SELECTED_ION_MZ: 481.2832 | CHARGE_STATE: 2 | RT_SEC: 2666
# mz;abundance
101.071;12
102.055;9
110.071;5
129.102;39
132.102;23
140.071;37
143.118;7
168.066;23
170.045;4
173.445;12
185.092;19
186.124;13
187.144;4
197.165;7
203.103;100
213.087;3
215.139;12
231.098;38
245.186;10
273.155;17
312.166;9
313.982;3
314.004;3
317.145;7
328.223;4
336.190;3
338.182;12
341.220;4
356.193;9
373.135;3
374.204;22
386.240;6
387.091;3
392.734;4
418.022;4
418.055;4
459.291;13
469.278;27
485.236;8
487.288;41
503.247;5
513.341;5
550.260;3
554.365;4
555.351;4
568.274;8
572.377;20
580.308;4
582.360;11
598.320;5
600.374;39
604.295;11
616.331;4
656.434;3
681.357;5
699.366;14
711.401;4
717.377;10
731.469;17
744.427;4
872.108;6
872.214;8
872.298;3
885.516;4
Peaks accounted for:
102.055,E immonium
132.102,y1
203.103,a2
213.087,b2-H2O
231.098,b2
245.186,y2
273.155,SGK internal
328.223,TLL internal
374.204,SGKT internal
485.236,b5-H2O
503.247,b5
604.295,b6
699.366,b7-H2O
717.377,b7
731.469,y7
Leading candidate: TESGKTLLL
Match probability: 99%
Other contenders: none
Modifications: none; Precursor error: +2.8 ppm; Intensity explained: 37%; Source protein: Calcineurin-binding protein cabin-1 (CABIN1, Q9Y6J0); Residues: 1853-1861; Observed mass: 960.552 Da

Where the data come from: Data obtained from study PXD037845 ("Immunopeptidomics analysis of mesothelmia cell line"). The sample analysed here came from Homo sapiens. No enzymatic digestion preceded the measurement of these peptides. The instrument used was Orbitrap Fusion.